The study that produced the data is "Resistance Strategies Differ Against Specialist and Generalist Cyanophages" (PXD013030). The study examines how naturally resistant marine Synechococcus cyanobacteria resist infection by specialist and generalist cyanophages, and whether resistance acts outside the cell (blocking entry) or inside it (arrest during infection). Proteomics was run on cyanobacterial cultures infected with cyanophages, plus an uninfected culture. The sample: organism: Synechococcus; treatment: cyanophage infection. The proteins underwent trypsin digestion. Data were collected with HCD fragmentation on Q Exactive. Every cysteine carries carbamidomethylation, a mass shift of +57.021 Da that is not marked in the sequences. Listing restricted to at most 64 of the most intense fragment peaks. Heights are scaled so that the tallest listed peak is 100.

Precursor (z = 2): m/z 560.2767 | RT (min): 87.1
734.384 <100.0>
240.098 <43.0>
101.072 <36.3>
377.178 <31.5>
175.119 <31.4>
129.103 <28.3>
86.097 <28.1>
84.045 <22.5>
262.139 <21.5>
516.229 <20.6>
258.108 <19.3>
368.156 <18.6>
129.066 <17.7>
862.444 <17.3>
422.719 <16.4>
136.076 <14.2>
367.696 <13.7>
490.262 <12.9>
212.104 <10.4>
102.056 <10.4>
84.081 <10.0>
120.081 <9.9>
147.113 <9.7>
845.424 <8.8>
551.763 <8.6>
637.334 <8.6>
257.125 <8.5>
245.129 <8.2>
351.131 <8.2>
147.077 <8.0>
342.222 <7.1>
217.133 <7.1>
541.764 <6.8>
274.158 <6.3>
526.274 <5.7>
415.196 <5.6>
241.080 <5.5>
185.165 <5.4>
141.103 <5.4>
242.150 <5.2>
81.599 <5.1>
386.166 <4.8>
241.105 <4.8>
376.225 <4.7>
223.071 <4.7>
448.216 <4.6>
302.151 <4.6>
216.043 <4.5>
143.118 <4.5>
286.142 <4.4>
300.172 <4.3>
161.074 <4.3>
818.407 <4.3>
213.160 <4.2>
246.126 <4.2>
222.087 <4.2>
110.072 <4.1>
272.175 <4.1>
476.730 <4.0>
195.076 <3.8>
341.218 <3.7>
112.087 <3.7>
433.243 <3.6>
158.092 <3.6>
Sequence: EQQPFISDR (0.99)
Elemental formula: C48H74N14O17
Error: +2.9 ppm
Order not fixed by the main ion series: E1-Q2, S7-D8
Explained peaks: 84.045 imm(E-H2O) | 86.097 imm(L/I) | 101.072 imm(Q) | 102.056 a1 | 112.087 imm(R-NH3) | 120.081 imm(F) | 158.092 y1-NH3 | 175.119 y1 | 217.133 int(PF-CO) | 240.098 b2-H2O | 241.080 b2-NH3 | 245.129 int(PF) | 257.125 int(QQ) | 258.108 b2 | 367.696 y6++ | 368.156 b3-H2O | 377.178 y3 | 386.166 b3 | 422.719 y7-H2O++ | 490.262 y4 | 551.763 precursor-NH3++ | 637.334 y5 | 734.384 y6 | 845.424 y7-NH3 | 862.444 y7